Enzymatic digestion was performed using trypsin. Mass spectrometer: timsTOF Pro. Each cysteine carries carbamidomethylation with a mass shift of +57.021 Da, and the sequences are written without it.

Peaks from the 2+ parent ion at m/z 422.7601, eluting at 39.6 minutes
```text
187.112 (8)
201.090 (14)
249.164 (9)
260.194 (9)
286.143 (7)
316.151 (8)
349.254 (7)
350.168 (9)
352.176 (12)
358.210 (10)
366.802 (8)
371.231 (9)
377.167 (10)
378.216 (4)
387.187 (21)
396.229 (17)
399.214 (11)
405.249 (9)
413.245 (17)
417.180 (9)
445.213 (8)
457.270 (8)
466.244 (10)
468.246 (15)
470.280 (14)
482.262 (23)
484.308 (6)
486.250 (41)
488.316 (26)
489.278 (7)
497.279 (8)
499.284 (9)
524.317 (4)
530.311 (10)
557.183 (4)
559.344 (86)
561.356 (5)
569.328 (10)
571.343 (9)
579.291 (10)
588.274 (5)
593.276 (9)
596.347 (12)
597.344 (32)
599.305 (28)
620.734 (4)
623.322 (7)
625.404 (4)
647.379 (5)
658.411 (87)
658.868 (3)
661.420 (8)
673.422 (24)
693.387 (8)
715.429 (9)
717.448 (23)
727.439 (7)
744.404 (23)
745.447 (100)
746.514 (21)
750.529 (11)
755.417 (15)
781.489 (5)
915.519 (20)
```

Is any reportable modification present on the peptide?
No, nothing to report.

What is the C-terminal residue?
That is lysine (K).

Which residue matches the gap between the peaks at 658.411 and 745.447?
The step is 87.036; serine (S) has residue mass 87.032 and matches it.

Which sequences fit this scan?
VSVAEVLK (confidence 99%)

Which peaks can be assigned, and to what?
y(7) = 745.447; y(6) = 658.411; y(5) = 559.344; b(5) = 486.250; y(4) = 488.316; internal-SVAE = 387.187; b(5)-H2O = 468.246; y(2) = 260.194; y(7)-H2O = 727.439

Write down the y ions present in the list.
y2, y4, y5, y6 and y7.

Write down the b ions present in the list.
b5.

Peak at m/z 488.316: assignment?
m/z 488.316, ion y(4), the last 4 residues (EVLK), charge 1+.